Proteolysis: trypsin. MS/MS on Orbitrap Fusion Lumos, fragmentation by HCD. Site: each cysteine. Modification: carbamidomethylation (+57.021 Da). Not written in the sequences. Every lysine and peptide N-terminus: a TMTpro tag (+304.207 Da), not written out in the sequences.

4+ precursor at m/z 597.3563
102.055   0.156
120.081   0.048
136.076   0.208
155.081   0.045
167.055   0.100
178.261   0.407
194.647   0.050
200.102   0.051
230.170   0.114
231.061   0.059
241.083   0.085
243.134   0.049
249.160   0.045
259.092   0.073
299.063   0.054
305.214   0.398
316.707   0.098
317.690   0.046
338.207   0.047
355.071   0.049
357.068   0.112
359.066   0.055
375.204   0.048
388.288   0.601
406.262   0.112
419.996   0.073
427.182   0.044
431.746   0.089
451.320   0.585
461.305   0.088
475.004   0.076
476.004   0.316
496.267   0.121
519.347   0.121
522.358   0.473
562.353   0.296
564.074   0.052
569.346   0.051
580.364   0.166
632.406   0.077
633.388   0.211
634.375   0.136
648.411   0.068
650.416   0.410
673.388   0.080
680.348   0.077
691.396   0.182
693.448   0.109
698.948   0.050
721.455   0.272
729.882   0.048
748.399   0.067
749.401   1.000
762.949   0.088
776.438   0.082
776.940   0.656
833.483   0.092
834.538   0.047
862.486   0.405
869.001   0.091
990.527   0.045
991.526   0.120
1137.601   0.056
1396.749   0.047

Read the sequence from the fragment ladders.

The 4+ precursor at m/z 597.3563 corresponds to a neutral mass of 2385.396 Da.

y ions: C-terminus first, starting mass water plus a proton (19.018):
y1 451.320: +432.302 = K(+304.21)
y2 522.358: +71.038 = A
y3 650.416: +128.058 = Q
y4 721.455: +71.039 = A
y5 834.538: +113.083 = L/I
Remainder from the last y ion to MH+: 1551.87 = a gap (residues unknown)

We read the b series from the N-terminus, starting from a proton (1.007):
b1 406.262: +405.255 = T with the terminal +304.21
b2 519.347: +113.085 = L/I
b3 634.375: +115.028 = D
b4 749.401: +115.026 = D
b5 862.486: +113.085 = L/I
b6 991.526: +129.040 = E

The complement of y 834.538 lies 561.35 from b 991.526: a gap consistent with E + K(+304.21)

So far the sequence reads TLDDLE[gap 561.35]LAQAK, with masses in place of the unread parts. Read L as L or I.

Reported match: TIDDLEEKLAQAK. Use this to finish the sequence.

- EK[+304.2071]: calculated 561.345, observed 561.35
The peptide's calculated mass is 2385.394 Da.

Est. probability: 0.99
Fragment ions: b4 = 749.401, b8++ = 776.940, y1 = 451.320, y2 = 522.358, y3 = 650.416, b5 = 862.486, whole tag = 305.214, internal-EK = 562.353, y4 = 721.455, y3-NH3 = 633.388, internal-EEK = 691.396, immonium E = 102.055, b3 = 634.375, b2 = 519.347, b6 = 991.526, b1 = 406.262, b9++ = 833.483, b10++ = 869.001, internal-EE-H2O = 241.083, internal-EEK-H2O = 673.388, y3-H2O = 632.406, internal-EE = 259.092, internal-DD = 231.061, internal-AQ = 200.102, internal-LE = 243.134, y5 = 834.538